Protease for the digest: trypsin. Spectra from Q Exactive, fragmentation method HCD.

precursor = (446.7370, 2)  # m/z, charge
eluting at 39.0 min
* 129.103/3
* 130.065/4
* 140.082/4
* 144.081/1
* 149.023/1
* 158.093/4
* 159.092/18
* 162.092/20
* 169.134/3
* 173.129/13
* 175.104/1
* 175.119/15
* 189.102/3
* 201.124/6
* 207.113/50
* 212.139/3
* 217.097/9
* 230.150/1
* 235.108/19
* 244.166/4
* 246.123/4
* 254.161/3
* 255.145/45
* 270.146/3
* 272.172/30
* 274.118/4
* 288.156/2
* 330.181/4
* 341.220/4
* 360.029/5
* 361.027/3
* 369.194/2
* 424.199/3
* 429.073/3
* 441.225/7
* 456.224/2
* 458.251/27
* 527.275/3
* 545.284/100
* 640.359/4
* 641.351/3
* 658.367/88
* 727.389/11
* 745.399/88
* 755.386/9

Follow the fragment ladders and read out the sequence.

The neutral mass of the precursor (m/z 446.7370, 2+) is 891.459 Da.

y series, C-terminal end first, starting from the mass of water plus a proton (19.018):
y1 175.119: +156.101 = R
y2 272.172: +97.053 = P
y3 458.251: +186.079 = W
y4 545.284: +87.033 = S
y5 658.367: +113.083 = L/I
y6 745.399: +87.032 = S
Intact peptide (MH+) less the final y ion: 147.07 = F

The peptide in the match is FSLSWPR, at 891.460 Da by calculation. The ladders do not distinguish L from I.

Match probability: 0.99
Annotated peaks: 158.093 [y1-NH3] | 159.092 [imm(W)] | 173.129 [internal SL-CO] | 175.119 [y1] | 201.124 [internal SL] | 207.113 [a2] | 217.097 [b2-H2O] | 235.108 [b2] | 246.123 [internal SW-CO] | 254.161 [y2-H2O] | 255.145 [y2-NH3] | 270.146 [internal SLS-H2O] | 272.172 [y2] | 274.118 [internal SW] | 288.156 [internal SLS] | 330.181 [b3-H2O] | 441.225 [y3-NH3] | 458.251 [y3] | 527.275 [y4-H2O] | 545.284 [y4] | 640.359 [y5-H2O] | 658.367 [y5] | 727.389 [y6-H2O] | 745.399 [y6]